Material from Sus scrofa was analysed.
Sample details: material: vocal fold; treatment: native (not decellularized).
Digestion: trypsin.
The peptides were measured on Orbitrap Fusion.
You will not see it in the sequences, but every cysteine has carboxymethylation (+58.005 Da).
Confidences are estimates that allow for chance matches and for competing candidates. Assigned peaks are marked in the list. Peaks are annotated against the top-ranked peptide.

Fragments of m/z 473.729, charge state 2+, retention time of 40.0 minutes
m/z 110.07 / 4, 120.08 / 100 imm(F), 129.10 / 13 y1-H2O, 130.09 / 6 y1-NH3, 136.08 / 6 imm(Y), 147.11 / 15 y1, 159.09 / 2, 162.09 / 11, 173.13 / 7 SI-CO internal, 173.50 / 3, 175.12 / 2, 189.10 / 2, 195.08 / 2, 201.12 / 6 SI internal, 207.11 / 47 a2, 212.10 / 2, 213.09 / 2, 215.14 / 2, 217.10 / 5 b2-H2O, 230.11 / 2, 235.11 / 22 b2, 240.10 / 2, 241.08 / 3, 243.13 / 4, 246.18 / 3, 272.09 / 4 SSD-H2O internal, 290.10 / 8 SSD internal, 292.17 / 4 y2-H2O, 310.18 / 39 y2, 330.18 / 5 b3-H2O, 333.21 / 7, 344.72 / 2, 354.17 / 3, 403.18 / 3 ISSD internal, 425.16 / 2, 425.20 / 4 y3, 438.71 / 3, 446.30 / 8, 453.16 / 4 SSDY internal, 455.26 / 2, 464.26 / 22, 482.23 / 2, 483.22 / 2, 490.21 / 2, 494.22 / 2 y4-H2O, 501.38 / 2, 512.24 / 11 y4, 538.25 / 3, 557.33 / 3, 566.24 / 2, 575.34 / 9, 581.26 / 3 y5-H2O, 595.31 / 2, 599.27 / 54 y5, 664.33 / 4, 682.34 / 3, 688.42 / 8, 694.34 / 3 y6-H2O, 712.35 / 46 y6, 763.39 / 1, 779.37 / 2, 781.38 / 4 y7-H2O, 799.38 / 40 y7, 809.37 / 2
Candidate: FSISSDYK - 99%
PTMs: none
Chemical formula: C43H63N9O15
Calculated monoisotopic mass: 945.4444 Da
Matched intensity: 76%
Bonds covered: 7 of 7
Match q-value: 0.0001
Observed mass: 945.443 Da
Order not fixed by the main ion series: none